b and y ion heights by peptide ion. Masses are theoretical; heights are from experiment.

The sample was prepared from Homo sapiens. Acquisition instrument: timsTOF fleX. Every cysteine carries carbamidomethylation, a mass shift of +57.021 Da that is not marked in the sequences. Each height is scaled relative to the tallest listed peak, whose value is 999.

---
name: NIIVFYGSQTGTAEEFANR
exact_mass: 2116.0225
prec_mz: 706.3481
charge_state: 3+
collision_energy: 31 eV
mz: [1367.619, 1310.597, 1223.565, 1123.578, 1095.506, 1022.531, 994.459, 945.455, 937.437, 894.472, 888.913, 839.379, 836.390, 807.440, 765.845, 765.353, 750.419, 684.313, 636.310, 587.355, 507.267, 440.287, 360.199, 341.218, 289.162, 228.134]
intensity: [289, 447, 447, 460, 500, 447, 289, 828, 315, 802, 592, 999, 657, 762, 802, 670, 118, 959, 973, 894, 447, 421, 421, 394, 683, 447]
label: ["y13", "y12", "y11", "b10", "y10", "b9", "y9", "y17 2+", "y8", "b8", "y16 2+", "y15 2+", "y7", "b7", "y14 2+", "y6", "b6", "y13 2+", "y5", "b5", "y4", "b4", "y3", "b3", "y2", "b2"]

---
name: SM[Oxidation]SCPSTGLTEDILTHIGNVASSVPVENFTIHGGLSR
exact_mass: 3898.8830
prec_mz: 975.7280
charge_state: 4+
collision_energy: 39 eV
mz: [1426.744, 1101.580, 1015.962, 992.516, 987.537, 937.375, 930.429, 885.960, 850.442, 840.469, 824.291, 806.926, 767.270, 713.875, 626.337, 494.272, 489.278, 482.137, 235.075]
intensity: [421, 400, 442, 715, 410, 505, 547, 568, 116, 652, 147, 526, 252, 579, 999, 768, 231, 421, 536]
label: ["y13", "y10", "b19 2+", "y19 2+", "y9", "b9", "b17 2+", "y17 2+", "y16 2+", "y8", "b8", "y15 2+", "b7", "y13 2+", "y6", "y9 2+", "y5", "b4", "b2"]

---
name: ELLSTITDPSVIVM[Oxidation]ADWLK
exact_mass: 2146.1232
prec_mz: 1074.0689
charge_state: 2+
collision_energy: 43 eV
mz: [1490.756, 1274.681, 1269.694, 1156.610, 1090.597, 1057.541, 878.444, 873.456, 779.376, 758.429, 657.382, 632.340, 561.303, 544.298, 443.250]
intensity: [393, 999, 146, 460, 101, 382, 752, 415, 550, 348, 674, 618, 550, 595, 662]
label: ["y13", "y11", "b12", "b11", "y9", "b10", "y7", "b8", "y6", "b7", "b6", "y5", "y4", "b5", "b4"]

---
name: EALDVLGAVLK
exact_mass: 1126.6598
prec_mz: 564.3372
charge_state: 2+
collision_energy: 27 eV
mz: [998.624, 981.562, 927.587, 814.503, 769.409, 699.476, 641.350, 600.408, 528.266, 487.324, 430.302, 429.198, 260.197]
intensity: [118, 152, 495, 725, 113, 539, 279, 999, 289, 465, 387, 215, 108]
label: ["y10", "b10", "y9", "y8", "b8", "y7", "b6", "y6", "b5", "y5", "y4", "b4", "y2"]